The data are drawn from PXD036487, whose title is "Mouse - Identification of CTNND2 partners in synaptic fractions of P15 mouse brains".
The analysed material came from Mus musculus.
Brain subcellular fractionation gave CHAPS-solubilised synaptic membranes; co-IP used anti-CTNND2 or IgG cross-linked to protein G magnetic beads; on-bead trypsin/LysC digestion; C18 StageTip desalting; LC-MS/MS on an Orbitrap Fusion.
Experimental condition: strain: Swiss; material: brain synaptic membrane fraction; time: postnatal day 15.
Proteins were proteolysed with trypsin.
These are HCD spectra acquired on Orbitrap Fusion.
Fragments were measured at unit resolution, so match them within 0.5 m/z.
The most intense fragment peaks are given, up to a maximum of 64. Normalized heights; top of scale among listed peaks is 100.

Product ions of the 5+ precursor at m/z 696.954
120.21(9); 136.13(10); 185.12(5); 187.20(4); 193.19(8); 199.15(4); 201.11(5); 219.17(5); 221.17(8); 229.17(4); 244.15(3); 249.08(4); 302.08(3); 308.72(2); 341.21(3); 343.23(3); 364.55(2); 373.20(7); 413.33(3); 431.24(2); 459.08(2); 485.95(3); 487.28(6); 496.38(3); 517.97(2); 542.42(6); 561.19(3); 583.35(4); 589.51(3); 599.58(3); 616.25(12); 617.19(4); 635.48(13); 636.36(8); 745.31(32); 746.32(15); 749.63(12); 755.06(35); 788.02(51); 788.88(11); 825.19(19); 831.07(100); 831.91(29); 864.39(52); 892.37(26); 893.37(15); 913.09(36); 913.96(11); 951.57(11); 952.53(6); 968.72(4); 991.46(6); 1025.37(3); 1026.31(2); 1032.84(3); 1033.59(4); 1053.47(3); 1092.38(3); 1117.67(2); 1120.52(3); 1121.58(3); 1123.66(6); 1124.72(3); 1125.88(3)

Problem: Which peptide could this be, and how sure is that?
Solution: RSENEEFVEVGRLGPSDYFGEIALLMNRPR
Probability correct: 99%
Alternatives: none

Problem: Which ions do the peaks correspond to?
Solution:
* 120.21 = Imm-F
* 136.13 = Imm-Y
* 244.15 = b(2)+
* 373.20 = b(3)+
* 487.28 = b(4)+
* 616.25 = b(5)+
* 617.19 = b(5)+ isotope
* 635.48 = y(11)++
* 745.31 = b(6)+
* 746.32 = b(6)+ isotope
* 755.06 = y(20)+++
* 788.02 = y(21)+++
* 825.19 = y(22)-H2O+++ or y(22)-NH3+++
* 831.07 = y(22)+++
* 892.37 = b(7)+
* 893.37 = b(7)+ isotope
* 913.09 = y(24)+++
* 951.57 = b(17)++
* 968.72 = y(17)++
* 991.46 = b(8)+
* 1120.52 = b(9)+

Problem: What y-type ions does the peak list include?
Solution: y11, y17, y20, y21, y22 and y24.

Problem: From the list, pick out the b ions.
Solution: b2, b3, b4, b5, b6, b7, b8, b9 and b17.

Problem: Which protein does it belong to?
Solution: cAMP-dependent protein kinase type I-alpha regulatory subunit (Prkar1a, Q9DBC7), residues 306 to 335.